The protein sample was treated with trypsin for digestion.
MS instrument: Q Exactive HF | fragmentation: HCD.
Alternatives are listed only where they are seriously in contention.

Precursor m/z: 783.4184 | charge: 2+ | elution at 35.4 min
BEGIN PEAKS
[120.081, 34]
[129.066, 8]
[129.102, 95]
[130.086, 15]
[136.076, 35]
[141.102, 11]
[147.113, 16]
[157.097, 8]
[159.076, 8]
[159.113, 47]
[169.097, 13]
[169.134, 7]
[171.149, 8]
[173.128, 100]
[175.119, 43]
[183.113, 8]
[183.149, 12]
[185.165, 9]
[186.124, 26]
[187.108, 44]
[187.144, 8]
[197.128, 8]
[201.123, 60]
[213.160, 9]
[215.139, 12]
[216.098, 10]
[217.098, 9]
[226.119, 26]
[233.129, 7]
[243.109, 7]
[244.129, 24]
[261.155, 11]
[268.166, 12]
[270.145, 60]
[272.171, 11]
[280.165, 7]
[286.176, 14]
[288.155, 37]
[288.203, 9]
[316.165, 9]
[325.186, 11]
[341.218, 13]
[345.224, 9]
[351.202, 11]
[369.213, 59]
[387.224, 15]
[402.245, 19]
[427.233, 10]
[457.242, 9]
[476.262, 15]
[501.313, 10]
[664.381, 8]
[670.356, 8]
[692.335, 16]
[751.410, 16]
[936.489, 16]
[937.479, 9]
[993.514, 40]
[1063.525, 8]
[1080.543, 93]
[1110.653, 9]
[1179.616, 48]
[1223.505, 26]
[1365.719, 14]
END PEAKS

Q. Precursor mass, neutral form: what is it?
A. 1564.822 Da, from (m/z − 1.00728) × 2.

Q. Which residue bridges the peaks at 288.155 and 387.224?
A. The spacing comes out at 99.069. That corresponds to valine (V), residue mass 99.068.

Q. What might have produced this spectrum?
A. TVSVVSGGQSYVLNR - 99%

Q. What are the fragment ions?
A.
175.119	y1
402.245	y3
501.313	y4
664.381	y5
751.410	y6
936.489	y8
993.514	y9
1080.543	y10
1179.616	y11
1365.719	y13
201.123	b2
288.155	b3
387.224	b4
1063.525	y10-NH3
183.113	b2-H2O
270.145	b3-H2O
369.213	b4-H2O
173.128	a2
159.113	int(VS-CO)
169.097	int(VS-H2O)
185.165	int(VL-CO)
187.108	int(VS)
213.160	int(VL)
216.098	int(QS)
226.119	int(VSG-H2O)
243.109	int(GGQ)
244.129	int(VSG)
268.166	int(VSV-H2O)
286.176	int(VSV)
136.076	immonium Y

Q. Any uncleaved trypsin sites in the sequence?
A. None.

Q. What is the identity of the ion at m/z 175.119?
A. The ion y1 accounts for m/z 175.119: the last residue (R), charge 1+.

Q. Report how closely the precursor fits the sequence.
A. Theoretical m/z 783.4177; mass error +0.8 ppm.